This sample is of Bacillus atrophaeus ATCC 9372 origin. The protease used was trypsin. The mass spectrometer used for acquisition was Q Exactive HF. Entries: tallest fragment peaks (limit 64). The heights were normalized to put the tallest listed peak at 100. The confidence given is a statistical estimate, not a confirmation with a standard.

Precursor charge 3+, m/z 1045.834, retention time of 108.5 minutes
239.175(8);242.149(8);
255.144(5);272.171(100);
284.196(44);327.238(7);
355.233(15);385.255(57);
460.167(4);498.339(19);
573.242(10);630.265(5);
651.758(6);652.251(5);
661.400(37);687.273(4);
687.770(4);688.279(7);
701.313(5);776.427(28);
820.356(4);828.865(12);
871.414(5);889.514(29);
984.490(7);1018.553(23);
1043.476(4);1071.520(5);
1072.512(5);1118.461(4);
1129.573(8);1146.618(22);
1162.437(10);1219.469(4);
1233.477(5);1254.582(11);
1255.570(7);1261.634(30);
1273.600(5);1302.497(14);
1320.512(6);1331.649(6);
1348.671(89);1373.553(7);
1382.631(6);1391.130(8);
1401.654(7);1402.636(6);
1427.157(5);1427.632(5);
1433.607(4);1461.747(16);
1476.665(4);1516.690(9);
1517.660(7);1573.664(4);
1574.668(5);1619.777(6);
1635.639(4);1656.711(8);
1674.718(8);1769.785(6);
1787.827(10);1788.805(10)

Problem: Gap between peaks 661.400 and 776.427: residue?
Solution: A difference of 115.027 is observed; it matches aspartate (D), residue mass 115.027.

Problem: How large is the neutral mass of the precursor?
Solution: Taking the proton mass 1.00728 off the m/z and then multiplying by 3 gives 3134.480 Da.

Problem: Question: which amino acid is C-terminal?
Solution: R, arginine.

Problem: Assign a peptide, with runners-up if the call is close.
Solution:
1) IAVAPMTHYSSNEDGTISDQELDYIIPR: 99%

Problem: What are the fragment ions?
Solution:
242.149 internal AVA
255.144 y2-17
272.171 y2
284.196 b3
327.238 a4
355.233 b4
385.255 y3
460.167 internal SDQE
498.339 y4
630.265 internal PMTHY
661.400 y5
701.313 b13^2+
776.427 y6
828.865 b16-18^2+
889.514 y7
984.490 b9
1018.553 y8
1071.520 b10
1129.573 y9-17
1146.618 y9
1254.582 b12-18
1255.570 b12-17
1261.634 y10
1331.649 y11-17
1348.671 y11
1382.631 y24-17^2+
1391.130 y24^2+
1401.654 b13
1461.747 y12
1516.690 b14
1573.664 b15
1574.668 b15 isotope
1656.711 b16-18
1674.718 b16
1769.785 b17-18
1787.827 b17

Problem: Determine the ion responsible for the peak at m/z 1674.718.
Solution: The ion at m/z 1674.718 is b16, corresponding to the first 16 residues (IAVAPMTHYSSNEDGT), charge 1+.

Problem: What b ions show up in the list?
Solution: b3, b4, b9, b10, b13, b14, b15, b16 and b17.

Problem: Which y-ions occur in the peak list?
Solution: y2, y3, y4, y5, y6, y7, y8, y9, y10, y11, y12 and y24.

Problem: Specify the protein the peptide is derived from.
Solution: NADH-dependent flavin oxidoreductase (BATR1942_10410, A0ABN3ZAP5), residues 24 to 51.